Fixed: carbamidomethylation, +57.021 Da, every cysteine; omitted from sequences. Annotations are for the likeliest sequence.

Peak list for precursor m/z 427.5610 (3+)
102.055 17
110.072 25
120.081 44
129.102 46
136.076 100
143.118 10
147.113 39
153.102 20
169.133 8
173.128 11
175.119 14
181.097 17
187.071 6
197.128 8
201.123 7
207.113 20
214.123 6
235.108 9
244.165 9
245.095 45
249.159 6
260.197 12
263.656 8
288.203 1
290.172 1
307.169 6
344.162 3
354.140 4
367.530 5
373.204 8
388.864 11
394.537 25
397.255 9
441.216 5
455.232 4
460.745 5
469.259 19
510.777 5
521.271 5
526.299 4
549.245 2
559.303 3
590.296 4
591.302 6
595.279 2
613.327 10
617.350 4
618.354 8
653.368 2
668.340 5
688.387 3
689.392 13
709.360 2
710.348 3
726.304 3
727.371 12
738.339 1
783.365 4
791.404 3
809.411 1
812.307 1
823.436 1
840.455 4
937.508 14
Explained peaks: y1 +K = 147.113 | y2 +L = 260.197 | y3 +H = 397.255 | y4 +E = 526.299 | y5 +S = 613.327 | y5++ = 307.169 | y6 +N = 727.371 | y7 +L = 840.455 | y8 +P = 937.508 | y8++ = 469.259 | y10++ +PM(+15.99) = 591.302 | y10+++ = 394.537 | b2 +VP = 197.128 | b3 +M(+15.99) = 344.162 | b4 +P = 441.216 | b6 +LN = 668.340 | y1-H2O = 129.102 | y6-H2O = 709.360 | y6-NH3 = 710.348 | y7-NH3 = 823.436 | y8-NH3++ = 460.745 | y10-CH4SO++ = 559.303 | a2 = 169.133 | int SEH = 354.140 | int PM(+15.99)PL = 455.232 | immonium E = 102.055 | immonium H = 110.072
Suggested sequence: VPM(+15.99)PLNSEHLK - high, 99%
Molecular formula: C56H93N15O17S
Monoisotopic mass: 1279.6595 Da
Error: +1.3 ppm
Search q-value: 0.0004
Neutral mass: 1279.661 Da
Residues whose order the peaks leave open: none

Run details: The material is from Capra hircus. Conditions of this sample: material: rumen fluid. The sample was digested using trypsin. The instrument used was Q Exactive HF.